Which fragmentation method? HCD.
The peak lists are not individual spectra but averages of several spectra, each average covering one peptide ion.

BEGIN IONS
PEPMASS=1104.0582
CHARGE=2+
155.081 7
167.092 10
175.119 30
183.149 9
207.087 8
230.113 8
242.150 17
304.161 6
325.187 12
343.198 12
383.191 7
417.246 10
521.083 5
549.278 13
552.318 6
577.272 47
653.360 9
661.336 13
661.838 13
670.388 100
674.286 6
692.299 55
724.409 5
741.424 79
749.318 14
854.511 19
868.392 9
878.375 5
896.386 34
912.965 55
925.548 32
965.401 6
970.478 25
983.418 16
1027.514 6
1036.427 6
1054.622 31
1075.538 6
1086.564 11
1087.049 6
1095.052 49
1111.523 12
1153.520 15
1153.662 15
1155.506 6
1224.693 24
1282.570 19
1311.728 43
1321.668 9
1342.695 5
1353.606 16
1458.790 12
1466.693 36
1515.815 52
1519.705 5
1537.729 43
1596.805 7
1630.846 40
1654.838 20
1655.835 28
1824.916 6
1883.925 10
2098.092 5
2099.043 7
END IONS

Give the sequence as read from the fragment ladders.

The precursor, m/z 1104.0582 with charge state 2+, has neutral mass 2206.102 Da.

y series, reading in from the C-terminus, initial value water plus a proton (19.018):
y1 175.119: +156.101 = R
y2 304.161: +129.042 = E
y3 417.246: +113.085 = L/I
y 670.388: +253.142 = perhaps P + R (order unknown)
y 741.424: +71.036 = A
y 854.511: +113.087 = L/I
y 925.548: +71.037 = A
y 1153.662: +228.114 = perhaps D + L/I, or E + V (order unknown)
y 1224.693: +71.031 = A
y 1311.728: +87.035 = S
y 1458.790: +147.062 = F
y 1515.815: +57.025 = G
y 1630.846: +115.031 = D
y 1824.916: +194.070 = perhaps G + H (order unknown)
Beyond the last y ion, up to the whole peptide (MH+): 382.19 = a gap that this step does not resolve

b ladder, starting at 1.007 for a proton, read from the N-terminus:
b2 155.081: +154.074 = perhaps G + P (order unknown)
b4 383.191: +228.110 = perhaps D + L/I, or E + V, or M + P (order unknown)
b 577.272: +194.081 = perhaps G + H (order unknown)
b 692.299: +115.027 = D
b 749.318: +57.019 = G
b 896.386: +147.068 = F
b 983.418: +87.032 = S
b 1153.520: +170.102 = perhaps A + V, or G + L/I (order unknown)
b 1282.570: +129.050 = E
b 1353.606: +71.036 = A
b 1466.693: +113.087 = L/I
b 1537.729: +71.036 = A

From b 1153.520, y 1153.662 and the neutral mass: 99.07 = V

So far the sequence reads <gap 154.074><gap 228.110><gap 194.081>DGFSAVEALA<gap 253.142>LER, with masses in place of the unread parts. I and L are not distinguished.

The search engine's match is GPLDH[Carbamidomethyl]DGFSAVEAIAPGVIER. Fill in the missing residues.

154.074 = GP (calculated 154.074)
228.110 = LD (calculated 228.111)
194.081 = H[Carbamidomethyl] (calculated 194.080)
253.142 = PGV (calculated 253.143)
Calculated mass 2206.102 Da; observed 2206.102 Da.

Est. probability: 99%
Annotation: 155.081 (b2), 175.119 (y1), 304.161 (y2), 325.187 (APGV internal), 383.191 (b4), 417.246 (y3), 549.278 (a5), 577.272 (b5), 653.360 (y6-NH3), 670.388 (y6), 674.286 (b6-H2O), 692.299 (b6), 741.424 (y7), 749.318 (b7), 854.511 (y8), 868.392 (a8), 878.375 (b8-H2O), 896.386 (b8), 912.965 (y17^2), 925.548 (y9), 965.401 (b9-H2O), 970.478 (y18^2), 983.418 (b9), 1075.538 (y20^2), 1095.052 (p-H2O^2), 1153.520 (b11), 1153.662 (y11), 1224.693 (y12), 1282.570 (b12), 1311.728 (y13), 1353.606 (b13), 1458.790 (y14), 1466.693 (b14), 1515.815 (y15), 1519.705 (b15-H2O), 1537.729 (b15), 1630.846 (y16), 1824.916 (y17)